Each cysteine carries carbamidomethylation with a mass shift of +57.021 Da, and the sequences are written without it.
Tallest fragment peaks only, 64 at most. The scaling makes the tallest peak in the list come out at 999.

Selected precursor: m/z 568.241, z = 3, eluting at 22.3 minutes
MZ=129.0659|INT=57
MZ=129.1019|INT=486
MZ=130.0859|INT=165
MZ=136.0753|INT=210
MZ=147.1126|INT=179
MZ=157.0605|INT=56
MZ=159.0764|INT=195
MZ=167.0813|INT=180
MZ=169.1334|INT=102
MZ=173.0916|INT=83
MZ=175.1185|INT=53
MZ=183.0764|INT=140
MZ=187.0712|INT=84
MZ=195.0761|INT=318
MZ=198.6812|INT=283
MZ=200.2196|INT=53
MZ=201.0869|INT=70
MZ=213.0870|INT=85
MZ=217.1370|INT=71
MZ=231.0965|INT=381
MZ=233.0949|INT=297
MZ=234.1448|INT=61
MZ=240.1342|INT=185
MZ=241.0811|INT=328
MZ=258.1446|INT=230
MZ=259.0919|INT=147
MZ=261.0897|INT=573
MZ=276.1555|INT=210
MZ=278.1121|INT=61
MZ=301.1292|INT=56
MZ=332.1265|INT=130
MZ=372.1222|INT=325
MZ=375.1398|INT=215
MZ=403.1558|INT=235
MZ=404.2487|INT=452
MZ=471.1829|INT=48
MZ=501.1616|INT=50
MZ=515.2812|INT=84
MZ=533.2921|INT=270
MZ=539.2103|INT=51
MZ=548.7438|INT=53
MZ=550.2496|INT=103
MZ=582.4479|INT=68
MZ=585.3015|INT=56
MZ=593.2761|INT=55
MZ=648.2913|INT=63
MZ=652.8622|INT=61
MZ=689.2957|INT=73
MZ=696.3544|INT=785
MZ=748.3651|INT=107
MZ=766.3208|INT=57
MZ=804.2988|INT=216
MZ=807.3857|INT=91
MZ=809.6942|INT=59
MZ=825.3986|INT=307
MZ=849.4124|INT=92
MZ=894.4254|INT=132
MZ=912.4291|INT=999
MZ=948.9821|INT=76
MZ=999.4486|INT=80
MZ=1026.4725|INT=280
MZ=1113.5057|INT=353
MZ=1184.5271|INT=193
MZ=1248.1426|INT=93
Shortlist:
  EEMEASNSEYEKEK	99%
Modified residues: none | Matched intensity: 69% | Bond coverage: 10 of 13 | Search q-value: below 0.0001
Matched peaks: [(147.1126, "y_1"), (276.1555, "y_2"), (404.2487, "y_3"), (533.2921, "y_4"), (696.3544, "y_5"), (825.3986, "y_6"), (912.4291, "y_7"), (1026.4725, "y_8"), (1113.5057, "y_9"), (259.0919, "b_2"), (129.1019, "y_1-H2O"), (130.0859, "y_1-NH3"), (258.1446, "y_2-H2O"), (515.2812, "y_4-H2O"), (807.3857, "y_6-H2O"), (894.4254, "y_7-H2O"), (548.7438, "y_9-NH3^2"), (648.2913, "y_11-H2O^2"), (241.0811, "b_2-H2O"), (372.1222, "b_3-H2O"), (501.1616, "b_4-H2O"), (231.0965, "a_2"), (159.0764, "internal-AS"), (173.0916, "internal-EA-CO"), (183.0764, "internal-EA-H2O"), (201.0869, "internal-EA"), (233.0949, "internal-EM-CO"), (261.0897, "internal-EM"), (332.1265, "internal-MEA"), (136.0753, "immonium Y")]
Further peaks fit a co-eluting peptide: DAVTYTEHAK, 2+, precursor 567.77. Ions: b_2 187.0712, b_5 550.2496, y_5 585.3015, y_6 748.3651, y_7 849.4124

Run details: The analysed material came from Schistosoma mansoni. The sample: material: esophageal fragment of adult worm; time: adult, 45 days after mouse infection. enzyme=trypsin. Data acquired on Q Exactive HF.